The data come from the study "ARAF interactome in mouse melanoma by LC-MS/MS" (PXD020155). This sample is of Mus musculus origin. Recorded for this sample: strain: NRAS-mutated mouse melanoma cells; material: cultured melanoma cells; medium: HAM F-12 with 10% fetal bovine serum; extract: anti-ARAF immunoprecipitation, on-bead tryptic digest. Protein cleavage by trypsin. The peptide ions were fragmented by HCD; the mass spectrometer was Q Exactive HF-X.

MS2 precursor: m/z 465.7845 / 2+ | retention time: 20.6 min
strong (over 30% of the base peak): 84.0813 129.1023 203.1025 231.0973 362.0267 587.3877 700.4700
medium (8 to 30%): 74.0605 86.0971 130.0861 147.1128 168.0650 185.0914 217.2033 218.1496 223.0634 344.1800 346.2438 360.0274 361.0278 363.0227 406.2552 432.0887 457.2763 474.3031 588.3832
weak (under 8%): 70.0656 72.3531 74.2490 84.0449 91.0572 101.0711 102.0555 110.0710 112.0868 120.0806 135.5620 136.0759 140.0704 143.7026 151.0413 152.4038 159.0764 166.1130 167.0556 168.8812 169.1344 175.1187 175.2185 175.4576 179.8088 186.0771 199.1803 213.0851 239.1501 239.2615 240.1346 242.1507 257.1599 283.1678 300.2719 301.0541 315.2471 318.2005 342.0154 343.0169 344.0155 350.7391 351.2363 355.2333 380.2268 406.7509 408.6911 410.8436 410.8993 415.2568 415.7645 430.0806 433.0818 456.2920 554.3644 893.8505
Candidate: TELIQKAK - confident, 99%
Modifications: none
Monoisotopic mass: 929.5546 Da
Bonds covered: 7 of 7
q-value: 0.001
From protein: 14-3-3 protein theta (Ywhaq, P68254)
Protein positions: 4-11
Taxon: Mus musculus
Neutral mass: 929.554 Da
Residues whose order the peaks leave open: none
Annotated peaks: 74.0605 -> a_1; 84.0449 -> immonium E-18; 84.0813 -> immonium K-17; 86.0971 -> immonium L/I; 101.0711 -> immonium Q; 102.0555 -> immonium E; 129.1023 -> y_1-18; 130.0861 -> y_1-17; 147.1128 -> y_1; 203.1025 -> a_2; 213.0851 -> b_2-18; 218.1496 -> y_2; 231.0973 -> b_2; 242.1507 -> internal IQ; 257.1599 -> internal QK; 344.1800 -> b_3; 346.2438 -> y_3; 350.7391 -> y_6(2+); 355.2333 -> internal LIQ; 406.2552 -> y_7-18(2+); 406.7509 -> y_7-17(2+); 415.2568 -> y_7(2+); 456.2920 -> y_4-18; 474.3031 -> y_4; 587.3877 -> y_5; 700.4700 -> y_6